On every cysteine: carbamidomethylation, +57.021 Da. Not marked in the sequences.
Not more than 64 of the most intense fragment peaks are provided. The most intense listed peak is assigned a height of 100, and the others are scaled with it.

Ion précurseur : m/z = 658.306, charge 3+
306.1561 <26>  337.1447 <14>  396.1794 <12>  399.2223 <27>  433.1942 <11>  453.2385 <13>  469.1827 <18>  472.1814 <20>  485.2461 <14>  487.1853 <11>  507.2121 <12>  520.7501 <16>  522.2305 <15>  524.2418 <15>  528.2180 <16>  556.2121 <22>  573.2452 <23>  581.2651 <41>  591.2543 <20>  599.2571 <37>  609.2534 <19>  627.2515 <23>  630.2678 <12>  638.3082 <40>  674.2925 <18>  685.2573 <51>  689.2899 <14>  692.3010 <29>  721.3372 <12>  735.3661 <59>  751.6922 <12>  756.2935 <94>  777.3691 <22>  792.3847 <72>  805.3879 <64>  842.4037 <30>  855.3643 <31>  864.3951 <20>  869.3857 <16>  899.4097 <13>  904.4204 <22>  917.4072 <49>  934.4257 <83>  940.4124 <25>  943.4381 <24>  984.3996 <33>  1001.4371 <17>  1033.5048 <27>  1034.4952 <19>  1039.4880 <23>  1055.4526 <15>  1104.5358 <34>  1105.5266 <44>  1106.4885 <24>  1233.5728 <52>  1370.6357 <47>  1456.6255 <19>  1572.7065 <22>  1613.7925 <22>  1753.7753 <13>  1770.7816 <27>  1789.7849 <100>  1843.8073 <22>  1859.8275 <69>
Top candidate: IASEMAHEAVELTS[-18.0106]SEMR
How sure: low
Runners-up: IASEMAHEAVELT[-18.0106]SSEMR - very low
Identified fragments under the best match:
306.1561,y2
469.1827,int EMAH
522.2305,y4
573.2452,y5-H2O
591.2543,y5
674.2925,y6-H2O
692.3010,y6
721.3372,y13^2
805.3879,y7
869.3857,b8
917.4072,y8-NH3
934.4257,y8
940.4124,b9
1033.5048,y9
1039.4880,b10
1104.5358,y10
1233.5728,y11
1370.6357,y12
1572.7065,y14
1770.7816,y16-H2O
1859.8275,y17

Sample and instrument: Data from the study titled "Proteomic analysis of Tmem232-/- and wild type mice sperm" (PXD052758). The sample material stems from Mus musculus. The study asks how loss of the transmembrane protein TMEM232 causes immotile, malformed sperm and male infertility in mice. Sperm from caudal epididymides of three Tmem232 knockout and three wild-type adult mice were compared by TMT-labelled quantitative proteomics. Sample conditions: material: sperm from caudal epididymis; time: 8 weeks old; multiplexed genotypes: Tmem232 knockout and wild type. Digestion protease: trypsin. Acquisition was done on timsTOF Pro. Note that fragments of known charge are reported as if singly charged.